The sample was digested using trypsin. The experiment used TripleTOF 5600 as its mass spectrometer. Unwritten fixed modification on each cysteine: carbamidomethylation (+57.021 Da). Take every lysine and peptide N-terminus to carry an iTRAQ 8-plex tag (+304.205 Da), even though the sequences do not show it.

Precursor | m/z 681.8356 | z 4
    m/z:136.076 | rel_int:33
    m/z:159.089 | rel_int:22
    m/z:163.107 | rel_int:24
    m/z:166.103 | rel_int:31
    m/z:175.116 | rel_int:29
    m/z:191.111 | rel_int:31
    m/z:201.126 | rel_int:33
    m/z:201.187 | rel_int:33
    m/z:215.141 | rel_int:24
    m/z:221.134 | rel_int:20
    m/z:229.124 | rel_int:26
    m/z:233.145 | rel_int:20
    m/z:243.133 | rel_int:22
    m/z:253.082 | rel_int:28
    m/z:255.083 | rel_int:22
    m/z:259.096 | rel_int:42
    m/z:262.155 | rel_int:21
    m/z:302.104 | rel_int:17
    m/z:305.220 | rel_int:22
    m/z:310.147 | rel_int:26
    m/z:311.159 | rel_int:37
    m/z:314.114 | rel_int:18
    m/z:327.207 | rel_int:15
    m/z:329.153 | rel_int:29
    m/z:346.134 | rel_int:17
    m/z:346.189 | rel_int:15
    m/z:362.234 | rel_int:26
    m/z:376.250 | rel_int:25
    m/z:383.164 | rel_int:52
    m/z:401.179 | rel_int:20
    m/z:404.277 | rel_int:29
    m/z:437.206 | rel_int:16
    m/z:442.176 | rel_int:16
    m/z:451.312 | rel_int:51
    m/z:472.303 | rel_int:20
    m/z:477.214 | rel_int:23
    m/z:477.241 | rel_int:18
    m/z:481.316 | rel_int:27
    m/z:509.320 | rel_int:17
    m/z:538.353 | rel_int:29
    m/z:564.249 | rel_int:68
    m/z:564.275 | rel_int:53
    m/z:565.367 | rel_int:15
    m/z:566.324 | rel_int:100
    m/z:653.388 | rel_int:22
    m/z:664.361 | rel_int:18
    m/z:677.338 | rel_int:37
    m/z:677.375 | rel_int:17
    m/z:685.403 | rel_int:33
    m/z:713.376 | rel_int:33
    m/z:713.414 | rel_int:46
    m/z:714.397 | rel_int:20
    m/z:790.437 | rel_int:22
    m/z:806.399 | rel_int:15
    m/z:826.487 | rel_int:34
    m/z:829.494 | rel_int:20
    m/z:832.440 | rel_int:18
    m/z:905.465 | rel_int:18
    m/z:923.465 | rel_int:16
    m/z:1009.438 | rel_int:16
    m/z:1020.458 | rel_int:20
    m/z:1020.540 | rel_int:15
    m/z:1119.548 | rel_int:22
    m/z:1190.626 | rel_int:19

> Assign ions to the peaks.
175.116 (y1 +R) | 346.189 (y3 +GN) | 564.249 (y5 +SM) | 677.338 (y6 +L) | 790.437 (y7 +L) | 905.465 (y8 +D) | 1020.458 (y9 +D) | 1119.548 (y10 +V) | 362.234 (b1 +G) | 566.324 (b3 +FG) | 826.487 (b5 +FI) | 329.153 (y3-17) | 481.316 (a2)

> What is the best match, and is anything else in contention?
1. GFGFITFDSEEAVDDLLSMGNR	firm

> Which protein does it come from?
RRM domain-containing protein (Ahy_B05g074493, A0A444YZ31), residues 2504 to 2525 (not unique: other genes encoding it, 1).